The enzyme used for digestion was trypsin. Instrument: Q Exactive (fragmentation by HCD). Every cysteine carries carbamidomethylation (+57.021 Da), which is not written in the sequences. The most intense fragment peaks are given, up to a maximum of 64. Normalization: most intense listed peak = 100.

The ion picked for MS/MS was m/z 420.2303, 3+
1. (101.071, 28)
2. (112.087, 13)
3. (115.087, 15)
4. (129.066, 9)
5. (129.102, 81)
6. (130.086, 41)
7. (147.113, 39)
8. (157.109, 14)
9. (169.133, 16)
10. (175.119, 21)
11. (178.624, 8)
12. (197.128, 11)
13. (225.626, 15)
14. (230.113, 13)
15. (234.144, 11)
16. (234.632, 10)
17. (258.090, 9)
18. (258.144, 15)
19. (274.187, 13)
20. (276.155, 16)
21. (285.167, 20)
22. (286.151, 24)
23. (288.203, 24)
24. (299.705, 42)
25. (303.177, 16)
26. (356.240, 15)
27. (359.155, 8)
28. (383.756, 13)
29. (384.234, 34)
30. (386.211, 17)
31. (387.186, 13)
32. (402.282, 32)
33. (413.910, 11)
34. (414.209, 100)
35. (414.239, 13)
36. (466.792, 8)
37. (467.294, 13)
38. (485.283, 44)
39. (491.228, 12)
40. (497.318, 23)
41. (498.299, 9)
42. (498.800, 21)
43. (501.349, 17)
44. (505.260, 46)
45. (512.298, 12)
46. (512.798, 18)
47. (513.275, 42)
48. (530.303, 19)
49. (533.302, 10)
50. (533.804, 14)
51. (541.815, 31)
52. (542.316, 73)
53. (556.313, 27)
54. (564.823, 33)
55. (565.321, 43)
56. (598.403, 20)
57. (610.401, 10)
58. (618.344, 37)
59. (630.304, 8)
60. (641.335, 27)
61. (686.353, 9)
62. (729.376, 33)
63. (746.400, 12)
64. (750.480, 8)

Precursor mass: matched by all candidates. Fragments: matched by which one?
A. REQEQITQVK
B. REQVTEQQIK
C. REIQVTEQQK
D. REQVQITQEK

REQVQITQEK, labeled D. Matching b and y ions: 3 for A, 5 for B, 2 for C and 9 for D.

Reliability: 99%
Assignments: 414.209 is b3 | 129.102 is y1-H2O | 505.260 is y4 | 485.283 is a4 | 513.275 is b4 | 130.086 is y1-NH3 | 147.113 is y1 | 618.344 is y5 | 729.376 is y6-NH3 | 101.071 is immonium Q | 641.335 is b5 | 286.151 is b2 | 386.211 is a3 | 276.155 is y2 | 258.144 is y2-H2O | 112.087 is immonium R-NH3 | 387.186 is y3-NH3 | 746.400 is y6 | 359.155 is int. TQE
Probable co-eluting peptide: RQVLIRPCSK [z=3] - 234.144 is y2 | 285.167 is b2 | 384.234 is b3 | 491.228 is y4 | 497.318 is b4 | 610.401 is b5